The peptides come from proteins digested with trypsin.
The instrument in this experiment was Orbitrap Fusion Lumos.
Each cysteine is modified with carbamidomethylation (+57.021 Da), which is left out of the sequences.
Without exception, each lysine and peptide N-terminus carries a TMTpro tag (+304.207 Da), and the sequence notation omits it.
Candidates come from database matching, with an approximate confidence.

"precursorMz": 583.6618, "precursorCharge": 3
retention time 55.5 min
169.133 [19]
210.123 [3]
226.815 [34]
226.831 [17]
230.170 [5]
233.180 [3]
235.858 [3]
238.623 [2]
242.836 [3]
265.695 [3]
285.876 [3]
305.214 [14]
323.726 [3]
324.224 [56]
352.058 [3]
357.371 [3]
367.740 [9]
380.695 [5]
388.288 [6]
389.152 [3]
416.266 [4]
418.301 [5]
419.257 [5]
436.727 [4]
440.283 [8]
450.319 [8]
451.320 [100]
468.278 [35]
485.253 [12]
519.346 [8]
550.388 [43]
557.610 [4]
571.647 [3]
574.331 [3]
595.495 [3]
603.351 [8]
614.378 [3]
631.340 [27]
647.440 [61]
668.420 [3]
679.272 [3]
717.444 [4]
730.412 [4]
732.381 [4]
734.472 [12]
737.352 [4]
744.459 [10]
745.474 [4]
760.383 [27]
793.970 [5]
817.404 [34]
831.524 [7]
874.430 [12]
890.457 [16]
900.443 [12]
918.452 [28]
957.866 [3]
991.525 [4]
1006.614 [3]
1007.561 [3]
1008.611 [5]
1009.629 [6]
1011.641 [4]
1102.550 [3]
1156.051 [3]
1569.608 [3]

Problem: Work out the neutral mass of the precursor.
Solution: In daltons, 1747.964, from (m/z − 1.00728) × 3.

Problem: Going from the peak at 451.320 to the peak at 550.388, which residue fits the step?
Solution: The gap equals 99.068 and corresponds to valine (V), which has a residue mass of 99.068.

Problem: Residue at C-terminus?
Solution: That is lysine (K).

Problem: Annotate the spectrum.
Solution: y1 451.320, y2 550.388, y3 647.440, y3++ 324.224, y4 734.472, y4++ 367.740, y5 831.524, y5++ 416.266, b1 468.278, b2 631.340, b3 760.383, b4 817.404, b5 918.452, y4-NH3 717.444, b5-H2O 900.443, a1 440.283, a2 603.351, a3 732.381, a5 890.457, intact tag 305.214

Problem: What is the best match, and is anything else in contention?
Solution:
1) YYQ[+0.9840]GTPSPVK (99%)

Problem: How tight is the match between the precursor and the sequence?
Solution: By calculation the m/z is 583.6620, which means an error of -0.3 ppm.

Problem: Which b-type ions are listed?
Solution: b1, b2, b3, b4 and b5.

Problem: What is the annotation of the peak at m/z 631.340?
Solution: m/z 631.340 is identified as b2, representing the first 2 residues (YY), charge 1+.

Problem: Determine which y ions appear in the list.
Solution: y1, y2, y3, y4 and y5.